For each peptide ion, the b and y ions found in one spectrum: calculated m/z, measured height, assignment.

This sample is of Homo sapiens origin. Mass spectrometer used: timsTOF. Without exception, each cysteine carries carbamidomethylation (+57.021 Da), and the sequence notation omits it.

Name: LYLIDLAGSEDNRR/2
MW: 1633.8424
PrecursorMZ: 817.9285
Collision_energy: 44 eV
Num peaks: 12
277.15 65 b_2
331.22 39 y_2
390.24 56 b_3
445.26 91 y_3
503.32 100 b_4
560.29 33 y_4
618.35 36 b_5
833.39 59 y_7
904.42 39 y_8
1017.51 41 y_9
1132.53 15 y_10
1245.62 7 y_11

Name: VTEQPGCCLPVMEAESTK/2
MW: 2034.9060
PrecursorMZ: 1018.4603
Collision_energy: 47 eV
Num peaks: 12
330.17 100 b_3
458.22 95 b_4
464.24 80 y_4
555.28 86 b_5
612.30 63 b_6
664.31 84 y_6
772.33 13 b_7
894.42 43 y_8
932.36 30 b_8
991.48 53 y_9
1045.44 70 b_9
1264.59 70 y_11

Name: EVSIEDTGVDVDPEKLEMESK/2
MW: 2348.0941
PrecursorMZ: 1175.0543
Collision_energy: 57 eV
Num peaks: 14
429.23 100 b_4
494.23 46 y_4
623.27 76 y_5
736.35 48 y_6
774.35 75 b_7
831.37 79 b_8
864.45 56 y_7
930.44 38 b_9
1045.47 46 b_10
1090.54 73 y_9
1144.54 66 b_11
1205.57 35 y_10
1304.64 12 y_11
1419.67 87 y_12

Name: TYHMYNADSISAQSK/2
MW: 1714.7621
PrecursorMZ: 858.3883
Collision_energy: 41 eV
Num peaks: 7
402.18 100 b_3
520.27 54 y_5
906.45 59 y_9
1020.50 93 y_10
1183.56 89 y_11
1196.50 64 b_10
1314.60 32 y_12

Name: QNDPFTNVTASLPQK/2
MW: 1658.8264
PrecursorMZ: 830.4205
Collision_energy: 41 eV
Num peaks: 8
358.14 68 b_3
372.22 71 y_3
643.38 54 y_6
703.30 74 b_6
744.43 100 y_7
1058.58 43 y_10
1205.65 18 y_11
1417.73 64 y_13

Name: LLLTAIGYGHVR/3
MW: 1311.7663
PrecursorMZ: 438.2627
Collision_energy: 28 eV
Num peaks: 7
227.18 46 b_2
468.27 54 y_4
631.33 40 y_5
688.35 88 y_6
801.44 45 y_7
872.47 100 y_8
973.52 30 y_9

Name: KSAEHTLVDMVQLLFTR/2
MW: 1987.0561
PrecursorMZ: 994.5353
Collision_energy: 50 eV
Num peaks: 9
416.21 87 b_4
553.27 51 b_5
767.40 57 b_7
866.47 43 b_8
876.53 100 y_7
981.50 28 b_9
1112.54 38 b_10
1122.60 83 y_9
1221.67 37 y_10

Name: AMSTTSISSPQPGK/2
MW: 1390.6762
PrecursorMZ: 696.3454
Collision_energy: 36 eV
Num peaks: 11
301.19 78 y_3
492.21 62 b_5
526.30 28 y_5
613.33 20 y_6
692.33 73 b_7
700.36 95 y_7
813.45 49 y_8
900.48 100 y_9
1001.53 56 y_10
1102.57 59 y_11
1189.61 18 y_12

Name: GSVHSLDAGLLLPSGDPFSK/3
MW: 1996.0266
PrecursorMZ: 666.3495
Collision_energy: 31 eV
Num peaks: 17
234.14 62 y_2
412.70 54 b_9++
417.70 100 y_8++
469.24 43 b_10++
474.25 41 y_9++
478.27 25 y_4
525.78 83 b_11++
593.29 31 y_5
650.31 27 y_6
674.37 5 b_14++
737.35 6 y_7
824.39 32 b_9
834.40 72 y_8
937.47 60 b_10
947.48 39 y_9
1050.56 20 b_11
1163.64 14 b_12

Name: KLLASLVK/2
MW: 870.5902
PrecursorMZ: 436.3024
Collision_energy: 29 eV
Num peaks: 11
246.18 37 y_2
355.27 15 b_3
359.27 19 y_3
426.31 12 b_4
446.30 28 y_4
513.34 20 b_5
517.33 39 y_5
626.42 16 b_6
630.42 100 y_6
725.49 13 b_7
743.50 75 y_7

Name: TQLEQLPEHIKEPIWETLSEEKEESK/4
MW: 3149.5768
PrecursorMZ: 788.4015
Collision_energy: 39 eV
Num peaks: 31
230.11 28 b_2
343.20 55 b_3
363.19 33 y_3
375.19 49 y_6++
439.71 69 y_7++
472.24 40 b_4
483.22 55 y_8++
492.23 28 y_4
539.77 47 y_9++
590.29 62 y_10++
595.31 38 b_10++
654.81 55 y_11++
659.36 99 b_11++
713.38 32 b_6
723.88 39 b_12++
747.85 100 y_12++
749.37 44 y_6
772.41 66 b_13++
852.92 62 y_14++
878.41 14 y_7
917.44 34 y_15++
939.48 36 b_8
965.44 28 y_8
986.51 19 b_16++
1038.03 48 y_17++
1076.54 34 b_9
1078.53 37 y_9
1179.57 24 y_10
1219.61 55 y_20++
1308.62 39 y_11
1494.70 32 y_12

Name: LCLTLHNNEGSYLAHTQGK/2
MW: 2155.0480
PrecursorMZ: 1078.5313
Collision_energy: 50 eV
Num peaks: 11
433.24 48 y_4
488.25 100 b_4
570.30 75 y_5
641.34 65 y_6
738.40 61 b_6
754.42 68 y_7
1061.54 63 y_10
1095.53 47 b_9
1402.64 44 b_12
1418.67 62 y_13
1555.72 30 y_14